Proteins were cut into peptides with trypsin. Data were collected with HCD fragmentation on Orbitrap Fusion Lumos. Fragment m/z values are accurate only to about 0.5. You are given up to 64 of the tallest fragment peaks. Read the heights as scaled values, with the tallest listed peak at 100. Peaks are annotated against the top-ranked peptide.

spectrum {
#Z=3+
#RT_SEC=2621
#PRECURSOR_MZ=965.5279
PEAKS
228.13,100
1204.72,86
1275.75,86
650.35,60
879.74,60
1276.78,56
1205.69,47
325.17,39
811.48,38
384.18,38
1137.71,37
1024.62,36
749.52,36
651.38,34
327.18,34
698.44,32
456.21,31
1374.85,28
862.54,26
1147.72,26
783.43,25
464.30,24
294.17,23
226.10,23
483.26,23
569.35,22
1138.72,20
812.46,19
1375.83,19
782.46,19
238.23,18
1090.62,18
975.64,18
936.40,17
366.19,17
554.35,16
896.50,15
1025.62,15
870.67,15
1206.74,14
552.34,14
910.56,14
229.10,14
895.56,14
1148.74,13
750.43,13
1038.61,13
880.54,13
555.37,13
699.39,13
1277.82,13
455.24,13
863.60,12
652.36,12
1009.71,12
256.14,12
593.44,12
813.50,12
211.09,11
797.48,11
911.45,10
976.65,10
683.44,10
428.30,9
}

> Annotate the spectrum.
294.17 = y2; 464.30 = y4; 593.44 = y5; 650.35 = y6; 749.52 = y7; 862.54 = y8; 975.64 = y9; 1090.62 = y10; 1147.72 = y11; 1204.72 = y12; 1275.75 = y13; 879.74 = y18 2+; 936.40 = y19 2+; 228.13 = b2; 327.18 = b3; 552.34 = b5; 782.46 = b7; 895.56 = b8; 1024.62 = b9; 1137.71 = b10; 870.67 = y18-H2O 2+; 211.09 = b2-NH3; 1374.85 = y14 or b27 2+; 750.43 = y7 M+1; 863.60 = y8 M+1; 976.65 = y9 M+1; 1025.62 = b9 M+1; 1138.72 = b10 M+1; 1148.74 = y11 M+1; 1205.69 = y12 M+1; 1276.78 = y13 M+1

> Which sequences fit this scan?
* VQVPQVMLELPGTQVAGGDLLVGEGIFK	0.99

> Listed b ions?
b2, b3, b5, b7, b8, b9 and b10.

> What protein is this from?
Periaxin (Prx, O55103), residues 1121 to 1148.